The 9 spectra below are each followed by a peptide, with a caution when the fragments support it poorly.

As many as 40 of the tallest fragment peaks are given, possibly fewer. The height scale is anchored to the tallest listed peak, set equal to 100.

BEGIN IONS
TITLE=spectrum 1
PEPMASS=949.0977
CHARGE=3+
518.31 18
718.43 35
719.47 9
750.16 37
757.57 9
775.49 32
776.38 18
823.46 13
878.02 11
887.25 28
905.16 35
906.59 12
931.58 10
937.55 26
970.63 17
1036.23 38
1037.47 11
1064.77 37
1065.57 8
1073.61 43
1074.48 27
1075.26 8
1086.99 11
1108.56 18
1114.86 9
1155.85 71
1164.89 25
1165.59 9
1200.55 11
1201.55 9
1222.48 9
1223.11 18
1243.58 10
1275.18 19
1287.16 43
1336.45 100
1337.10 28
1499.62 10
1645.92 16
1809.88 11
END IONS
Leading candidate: AILDGEMDDLPEQAFYMMGSIDEVR
Match confidence: 90%
Observed mass: 2844.271 Da
Peak identities: {"y(4)": 518.31, "y(6)": 718.43, "y(6) M+1": 719.47, "b(14)++": 750.16, "y(7)-H2O": 757.57, "y(7)": 775.49, "y(7) M+1": 776.38, "b(15)++": 823.46, "y(15)-H2O++": 878.02, "y(15)++": 887.25, "b(16)++": 905.16, "y(8)": 906.59, "b(17)++": 970.63, "b(18)++": 1036.23, "b(19)++": 1064.77, "b(10)": 1073.61, "b(10) M+1": 1074.48, "b(21)-H2O++": 1155.85, "b(21)++": 1164.89, "y(10)": 1200.55, "y(10) M+1": 1201.55, "b(22)++": 1222.48, "b(24)++": 1336.45, "b(15)": 1645.92}

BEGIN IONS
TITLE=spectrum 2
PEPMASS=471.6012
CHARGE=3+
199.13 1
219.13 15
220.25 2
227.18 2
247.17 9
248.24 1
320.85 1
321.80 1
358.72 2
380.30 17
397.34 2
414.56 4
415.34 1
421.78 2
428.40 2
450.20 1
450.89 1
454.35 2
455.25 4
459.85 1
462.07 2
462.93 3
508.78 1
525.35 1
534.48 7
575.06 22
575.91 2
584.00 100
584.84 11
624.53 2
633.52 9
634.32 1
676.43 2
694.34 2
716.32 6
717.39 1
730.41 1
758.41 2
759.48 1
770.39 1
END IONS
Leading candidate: FVVNVVDKDLHK
Match confidence: 98%
Observed mass: 1411.782 Da
Peak identities: {"a(2)": 219.13, "b(2)": 247.17, "y(3)-NH3": 380.30, "y(3)": 397.34, "y(9)++": 534.48, "y(10)-H2O++": 575.06, "y(10)++": 584.00, "y(11)++": 633.52}

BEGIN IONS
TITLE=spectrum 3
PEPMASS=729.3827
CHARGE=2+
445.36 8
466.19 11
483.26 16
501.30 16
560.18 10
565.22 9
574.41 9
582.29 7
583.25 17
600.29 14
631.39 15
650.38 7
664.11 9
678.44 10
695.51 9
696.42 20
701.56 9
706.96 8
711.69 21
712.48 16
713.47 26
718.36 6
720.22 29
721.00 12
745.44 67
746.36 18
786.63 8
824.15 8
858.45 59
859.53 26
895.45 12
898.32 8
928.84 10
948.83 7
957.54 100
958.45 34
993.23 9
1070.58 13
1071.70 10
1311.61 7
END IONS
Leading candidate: GNDTIVINADNLAK
Match confidence: 99%
Observed mass: 1456.751 Da
Peak identities: {"y(4)": 445.36, "b(5)-H2O": 483.26, "b(5)": 501.30, "y(5)": 560.18, "b(6)-H2O": 582.29, "b(6)-NH3": 583.25, "b(6)": 600.29, "y(6)": 631.39, "b(7)-NH3": 696.42, "b(7)": 713.47, "p-H2O++": 720.22, "y(7)": 745.44, "y(7) M+1": 746.36, "y(8)": 858.45, "y(8) M+1": 859.53, "y(9)": 957.54, "y(9) M+1": 958.45, "y(10)": 1070.58, "y(10) M+1": 1071.70, "b(13)": 1311.61}

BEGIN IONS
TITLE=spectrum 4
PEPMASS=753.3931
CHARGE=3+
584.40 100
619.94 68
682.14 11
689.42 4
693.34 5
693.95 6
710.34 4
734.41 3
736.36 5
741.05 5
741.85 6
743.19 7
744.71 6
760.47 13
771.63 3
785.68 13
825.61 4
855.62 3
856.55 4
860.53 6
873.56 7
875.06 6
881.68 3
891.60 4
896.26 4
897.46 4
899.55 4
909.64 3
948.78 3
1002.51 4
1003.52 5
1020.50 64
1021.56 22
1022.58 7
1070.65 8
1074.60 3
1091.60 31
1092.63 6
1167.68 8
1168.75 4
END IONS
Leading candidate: GNFQELALFAPPINPM(ox)DLVR
Match confidence: 90%
Observed mass: 2257.157 Da
Peak identities: {"y(10)++": 584.40, "y(11)++": 619.94, "b(6)": 689.42, "b(7)": 760.47, "y(14)++": 785.68, "y(7)": 860.53, "b(8)": 873.56, "b(9)-NH3": 1003.52, "b(9)": 1020.50, "b(9) M+1": 1021.56, "y(9)": 1070.65, "b(10)-NH3": 1074.60, "b(10)": 1091.60, "b(10) M+1": 1092.63, "y(10)": 1167.68, "y(10) M+1": 1168.75}

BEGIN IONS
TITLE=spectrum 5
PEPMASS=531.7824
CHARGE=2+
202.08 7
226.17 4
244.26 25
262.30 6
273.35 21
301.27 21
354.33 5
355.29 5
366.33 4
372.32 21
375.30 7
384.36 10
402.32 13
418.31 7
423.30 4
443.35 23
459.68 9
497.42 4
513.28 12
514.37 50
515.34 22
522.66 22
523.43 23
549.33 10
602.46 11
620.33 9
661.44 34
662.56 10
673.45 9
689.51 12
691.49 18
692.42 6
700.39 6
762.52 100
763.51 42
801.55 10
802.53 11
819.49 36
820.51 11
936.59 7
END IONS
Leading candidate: SGGVTFAAQPK
Match confidence: 99%
Observed mass: 1061.550 Da
Peak identities: {"b(3)": 202.08, "y(2)-H2O": 226.17, "y(2)": 244.26, "b(4)": 301.27, "y(3)-H2O": 354.33, "y(3)-NH3": 355.29, "y(3)": 372.32, "b(5)-H2O": 384.36, "b(5)": 402.32, "y(4)": 443.35, "y(5)-NH3": 497.42, "y(5)": 514.37, "y(5) M+1": 515.34, "p-H2O++": 522.66, "b(6)": 549.33, "b(7)-H2O": 602.46, "b(7)": 620.33, "y(6)": 661.44, "y(6) M+1": 662.56, "b(8)-H2O": 673.45, "b(8)": 691.49, "b(8) M+1": 692.42, "y(7)": 762.52, "y(7) M+1": 763.51, "b(9)-H2O": 801.55, "b(9)-NH3": 802.53, "b(9)": 819.49, "b(9) M+1": 820.51}

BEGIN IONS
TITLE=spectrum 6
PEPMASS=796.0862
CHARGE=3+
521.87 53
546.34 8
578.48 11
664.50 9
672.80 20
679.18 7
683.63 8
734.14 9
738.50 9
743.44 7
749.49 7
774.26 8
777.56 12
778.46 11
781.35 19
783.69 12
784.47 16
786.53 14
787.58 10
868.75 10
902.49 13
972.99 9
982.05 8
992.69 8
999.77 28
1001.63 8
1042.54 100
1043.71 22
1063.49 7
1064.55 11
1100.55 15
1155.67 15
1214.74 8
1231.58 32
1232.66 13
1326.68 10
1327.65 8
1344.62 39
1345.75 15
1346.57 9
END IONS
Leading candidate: ENLTDLLSDVMIPTEQVVELK
Match confidence: 60%
Observed mass: 2385.237 Da
Peak identities: {"y(9)++": 521.87, "y(10)++": 578.48, "b(12)++": 672.80, "b(7)-H2O": 781.35, "b(18)++": 999.77, "y(9)": 1042.54, "y(9) M+1": 1043.71, "b(10)": 1100.55, "y(10)": 1155.67, "b(11)": 1231.58, "b(11) M+1": 1232.66, "b(12)-H2O": 1326.68, "b(12)": 1344.62, "b(12) M+1": 1345.75}

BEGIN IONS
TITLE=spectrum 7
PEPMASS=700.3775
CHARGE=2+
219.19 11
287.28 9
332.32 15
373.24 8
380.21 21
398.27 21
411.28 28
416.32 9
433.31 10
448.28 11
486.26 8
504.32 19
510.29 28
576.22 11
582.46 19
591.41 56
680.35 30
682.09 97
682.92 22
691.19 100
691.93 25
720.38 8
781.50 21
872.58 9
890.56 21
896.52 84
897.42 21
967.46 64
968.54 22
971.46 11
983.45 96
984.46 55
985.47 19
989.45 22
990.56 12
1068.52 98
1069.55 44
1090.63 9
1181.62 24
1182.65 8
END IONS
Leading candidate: FAITADTGIVTYK
Match confidence: 99%
Observed mass: 1398.740 Da
Peak identities: {"b(2)": 219.19, "b(3)": 332.32, "y(3)": 411.28, "b(4)": 433.31, "b(5)-H2O": 486.26, "b(5)": 504.32, "y(4)": 510.29, "y(11)-H2O++": 582.46, "y(11)++": 591.41, "y(6)": 680.35, "p-H2O++": 691.19, "b(7)": 720.38, "y(7)": 781.50, "b(9)": 890.56, "y(8)": 896.52, "y(8) M+1": 897.42, "y(9)": 967.46, "y(9) M+1": 968.54, "b(10)-H2O": 971.46, "b(10)": 989.45, "b(10) M+1": 990.56, "y(10)": 1068.52, "y(10) M+1": 1069.55, "b(11)": 1090.63, "y(11)": 1181.62, "y(11) M+1": 1182.65}

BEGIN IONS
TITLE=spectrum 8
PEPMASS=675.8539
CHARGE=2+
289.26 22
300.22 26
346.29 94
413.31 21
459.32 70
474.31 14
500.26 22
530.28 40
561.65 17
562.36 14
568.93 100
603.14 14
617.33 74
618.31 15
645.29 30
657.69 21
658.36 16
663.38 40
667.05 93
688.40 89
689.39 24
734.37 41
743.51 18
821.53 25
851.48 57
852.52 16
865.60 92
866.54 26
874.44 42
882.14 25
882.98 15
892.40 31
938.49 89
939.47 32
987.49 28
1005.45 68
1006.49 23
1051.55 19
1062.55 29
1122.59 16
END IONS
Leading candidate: DIALSYASAIGGGR
Match confidence: 99%
Observed mass: 1349.693 Da
Peak identities: {"y(3)": 289.26, "b(3)": 300.22, "y(4)": 346.29, "b(4)": 413.31, "y(5)": 459.32, "b(5)": 500.26, "y(6)": 530.28, "y(7)": 617.33, "y(7) M+1": 618.31, "b(6)-H2O": 645.29, "b(6)": 663.38, "p-H2O++": 667.05, "y(8)": 688.40, "y(8) M+1": 689.39, "b(7)": 734.37, "b(8)": 821.53, "y(9)": 851.48, "y(9) M+1": 852.52, "b(9)-H2O": 874.44, "b(9)": 892.40, "y(10)": 938.49, "y(10) M+1": 939.47, "b(10)-H2O": 987.49, "b(10)": 1005.45, "b(10) M+1": 1006.49, "y(11)": 1051.55, "b(11)": 1062.55, "y(12)": 1122.59}

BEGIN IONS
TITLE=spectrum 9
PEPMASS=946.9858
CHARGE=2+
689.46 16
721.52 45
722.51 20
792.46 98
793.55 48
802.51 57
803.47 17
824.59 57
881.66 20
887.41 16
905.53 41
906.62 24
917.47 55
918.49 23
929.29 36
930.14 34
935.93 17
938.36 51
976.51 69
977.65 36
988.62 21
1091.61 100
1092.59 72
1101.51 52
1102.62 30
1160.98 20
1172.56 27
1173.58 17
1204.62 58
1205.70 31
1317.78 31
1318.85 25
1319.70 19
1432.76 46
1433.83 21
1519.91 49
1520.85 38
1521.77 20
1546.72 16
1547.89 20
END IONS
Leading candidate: MNKSDLIDAIASTADLSK
Match confidence: 99%
Observed mass: 1891.957 Da
Peak identities: {"b(6)": 689.46, "y(7)": 721.52, "y(7) M+1": 722.51, "y(8)": 792.46, "y(8) M+1": 793.55, "b(7)": 802.51, "b(7) M+1": 803.47, "y(16)++": 824.59, "y(17)++": 881.66, "y(9)-H2O": 887.41, "y(9)": 905.53, "y(9) M+1": 906.62, "b(8)": 917.47, "b(8) M+1": 918.49, "p-H2O++": 938.36, "y(10)": 976.51, "y(10) M+1": 977.65, "b(9)": 988.62, "y(11)": 1091.61, "y(11) M+1": 1092.59, "b(10)": 1101.51, "b(10) M+1": 1102.62, "b(11)": 1172.56, "b(11) M+1": 1173.58, "y(12)": 1204.62, "y(12) M+1": 1205.70, "y(13)": 1317.78, "y(13) M+1": 1318.85, "y(14)": 1432.76, "y(14) M+1": 1433.83, "y(15)": 1519.91, "y(15) M+1": 1520.85, "b(15)": 1546.72}

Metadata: Species listed for the study: Bathymodiolus thermophilus and Bathymodiolus azoricus. Sample conditions: material: gill tissue. Proteolysis was carried out with trypsin. Expect fragment mass errors of up to 0.5 m/z.